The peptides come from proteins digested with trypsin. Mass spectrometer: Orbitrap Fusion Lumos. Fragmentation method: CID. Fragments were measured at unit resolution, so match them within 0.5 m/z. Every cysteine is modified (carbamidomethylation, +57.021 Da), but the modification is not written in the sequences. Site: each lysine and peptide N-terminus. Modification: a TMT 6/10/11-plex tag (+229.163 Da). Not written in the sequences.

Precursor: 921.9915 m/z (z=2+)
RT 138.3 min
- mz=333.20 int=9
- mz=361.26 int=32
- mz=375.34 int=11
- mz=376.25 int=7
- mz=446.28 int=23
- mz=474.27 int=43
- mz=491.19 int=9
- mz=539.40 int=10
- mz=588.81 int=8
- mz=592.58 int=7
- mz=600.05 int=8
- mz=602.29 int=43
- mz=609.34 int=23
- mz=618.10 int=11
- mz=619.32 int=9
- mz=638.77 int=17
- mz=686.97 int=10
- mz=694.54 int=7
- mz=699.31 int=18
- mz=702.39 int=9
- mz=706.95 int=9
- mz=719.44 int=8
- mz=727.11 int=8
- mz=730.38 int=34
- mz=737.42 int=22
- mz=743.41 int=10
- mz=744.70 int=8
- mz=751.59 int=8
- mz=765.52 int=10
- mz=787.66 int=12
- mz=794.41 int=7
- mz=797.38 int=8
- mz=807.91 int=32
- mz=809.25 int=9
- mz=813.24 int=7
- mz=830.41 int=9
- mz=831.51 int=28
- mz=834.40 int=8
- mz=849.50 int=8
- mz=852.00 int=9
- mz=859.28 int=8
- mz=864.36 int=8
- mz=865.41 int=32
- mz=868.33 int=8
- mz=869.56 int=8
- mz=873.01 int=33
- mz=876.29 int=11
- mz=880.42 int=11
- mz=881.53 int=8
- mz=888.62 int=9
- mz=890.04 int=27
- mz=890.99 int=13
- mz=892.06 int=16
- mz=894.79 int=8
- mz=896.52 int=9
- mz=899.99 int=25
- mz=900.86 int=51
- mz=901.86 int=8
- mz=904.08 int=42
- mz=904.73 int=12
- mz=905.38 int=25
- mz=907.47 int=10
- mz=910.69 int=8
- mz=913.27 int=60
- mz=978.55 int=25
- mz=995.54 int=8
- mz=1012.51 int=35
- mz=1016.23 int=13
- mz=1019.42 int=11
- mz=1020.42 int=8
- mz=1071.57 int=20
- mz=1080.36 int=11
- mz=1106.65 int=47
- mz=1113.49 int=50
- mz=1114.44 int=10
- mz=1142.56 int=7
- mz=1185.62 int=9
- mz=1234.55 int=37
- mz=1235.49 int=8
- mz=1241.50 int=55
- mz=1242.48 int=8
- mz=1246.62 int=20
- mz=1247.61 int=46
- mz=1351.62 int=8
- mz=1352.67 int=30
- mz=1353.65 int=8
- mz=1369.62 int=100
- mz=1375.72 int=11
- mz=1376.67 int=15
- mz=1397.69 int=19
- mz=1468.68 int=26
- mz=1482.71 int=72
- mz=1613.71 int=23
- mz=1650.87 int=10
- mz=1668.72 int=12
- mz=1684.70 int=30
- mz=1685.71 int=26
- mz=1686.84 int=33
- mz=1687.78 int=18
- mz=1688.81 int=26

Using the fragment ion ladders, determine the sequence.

Precursor m/z 921.9915 at 2+ works out to 1841.968 Da neutral mass.

y series, read from the C-terminus, starting from water plus a proton (19.018):
y ion 609.34: +590.32 = a gap, left open
y ion 737.42: +128.08 = Q
y ion 865.41: +127.99 = Q
y ion 1012.51: +147.10 = F
y ion 1113.49: +100.98 = T
y ion 1241.50: +128.01 = Q
y ion 1369.62: +128.12 = Q
y ion 1482.71: +113.09 = L/I
Delta mass, final y ion to intact peptide (MH+): 360.27 = M with the terminal +229.16

b series | from N-terminus | start H+ (1.007):
b1 361.26: +360.25 = M with the terminal +229.16
b2 474.27: +113.01 = L/I
b3 602.29: +128.02 = Q
b4 730.38: +128.09 = Q
b5 831.51: +101.13 = T
b6 978.55: +147.04 = F
b7 1106.65: +128.10 = Q
b8 1234.55: +127.90 = Q
b9 1397.69: +163.14 = Y
b10 1468.68: +70.99 = A
b12 1668.72: +200.04 = possibly A + E, or L/I + S, or T + V
Step from the final b ion to the whole peptide (MH+ - H2O): 156.25 = R

Reading, N- to C-terminus: MLQQTFQQYA<200.04>R (unresolved stretches are given as masses). Each L may be isoleucine.

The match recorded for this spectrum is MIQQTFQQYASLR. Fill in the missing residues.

SL weighs 200.116, for the gap of 200.04.
Its calculated mass is 1841.966 Da, and the precursor gives 1841.968.

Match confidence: 99%
Identified fragments: a1 333.20, b1 361.26, a2 or y4 446.28, b2 474.27, b3 602.29, y5 609.34, a4 702.39, y6-18 719.44, b4 730.38, y6 737.42, b5 831.51, y7 865.41, p-18^2+ 913.27, b6 978.55, y8-17 995.54, y8 1012.51, b7 1106.65, y9 1113.49, y9 isotope 1114.44, b8 1234.55, b8 isotope 1235.49, y10 1241.50, y10 isotope 1242.48, y11-18 1351.62, y11 1369.62, b9 1397.69, b10 1468.68, y12 1482.71, b12-18 1650.87, b12 1668.72